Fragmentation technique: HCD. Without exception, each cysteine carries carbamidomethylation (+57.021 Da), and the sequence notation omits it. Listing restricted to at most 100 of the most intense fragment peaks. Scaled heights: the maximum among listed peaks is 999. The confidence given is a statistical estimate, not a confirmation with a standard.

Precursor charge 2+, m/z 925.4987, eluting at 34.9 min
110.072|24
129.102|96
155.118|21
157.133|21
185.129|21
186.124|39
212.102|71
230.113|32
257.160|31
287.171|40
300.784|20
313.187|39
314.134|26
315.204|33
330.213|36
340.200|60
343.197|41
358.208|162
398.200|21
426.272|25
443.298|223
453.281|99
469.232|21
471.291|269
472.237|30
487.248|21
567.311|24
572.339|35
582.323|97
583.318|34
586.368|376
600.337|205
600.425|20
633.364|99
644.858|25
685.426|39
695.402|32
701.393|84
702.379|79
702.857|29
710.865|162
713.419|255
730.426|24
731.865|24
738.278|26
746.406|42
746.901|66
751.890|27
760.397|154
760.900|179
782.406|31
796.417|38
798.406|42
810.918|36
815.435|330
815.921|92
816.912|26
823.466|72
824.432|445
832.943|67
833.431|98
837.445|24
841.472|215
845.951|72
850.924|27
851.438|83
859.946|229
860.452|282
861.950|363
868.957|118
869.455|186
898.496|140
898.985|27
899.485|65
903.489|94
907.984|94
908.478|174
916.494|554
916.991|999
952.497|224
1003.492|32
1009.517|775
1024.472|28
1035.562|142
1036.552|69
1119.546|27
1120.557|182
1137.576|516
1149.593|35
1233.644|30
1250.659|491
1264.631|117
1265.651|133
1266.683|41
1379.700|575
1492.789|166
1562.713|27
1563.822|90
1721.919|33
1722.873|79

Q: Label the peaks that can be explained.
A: y5 = 586.368, y6 = 701.393, y7 = 815.435, y8 = 952.497, y9 = 1009.517, y10 = 1137.576, y11 = 1250.659, y12 = 1379.700, y13 = 1492.789, y13²⁺ = 746.901, y14 = 1563.822, y14²⁺ = 782.406, y15²⁺ = 832.943, b2 = 186.124, b3 = 287.171, b4 = 358.208, b5 = 471.291, b6 = 600.337, b7 = 713.419, b8 = 841.472, b9 = 898.496, b10 = 1035.562, b11 = 1149.593, b12 = 1264.631, b13²⁺ = 710.865, b14²⁺ = 760.397, b15²⁺ = 824.432, b16²⁺ = 859.946, y2-H2O = 185.129, y3-H2O = 313.187, y7-NH3 = 798.406, y10-NH3 = 1120.557, y11-NH3 = 1233.644, b4-H2O = 340.200, b5-H2O = 453.281, b6-H2O = 582.323, b7-H2O = 695.402, b8-H2O = 823.466, b14-NH3²⁺ = 751.890, b15-NH3²⁺ = 815.921, b16-NH3²⁺ = 851.438, a4 = 330.213, a5 = 443.298, a6 = 572.339, a7 = 685.426, p-H2O²⁺ = 916.494, p-NH3²⁺ = 916.991, int. GTA-H2O = 212.102, int. GTA = 230.113, int. GTAI = 343.197, immonium H = 110.072, b14²⁺+i = 760.900, b16²⁺+i = 860.452

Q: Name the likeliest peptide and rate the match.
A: KGTAIELQGHNDRVQAL
Est. probability: 0.99
Not ruled out: n/a

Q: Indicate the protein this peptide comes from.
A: WD repeat and FYVE domain-containing protein 2 (WDFY2, Q96P53), residues 232 to 248.

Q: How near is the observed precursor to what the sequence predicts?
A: The m/z calculates to 925.4976, so the error is +1.2 ppm.

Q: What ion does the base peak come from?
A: The signal at m/z 916.991 is annotated p-NH3²⁺: the whole peptide after loss of ammonia.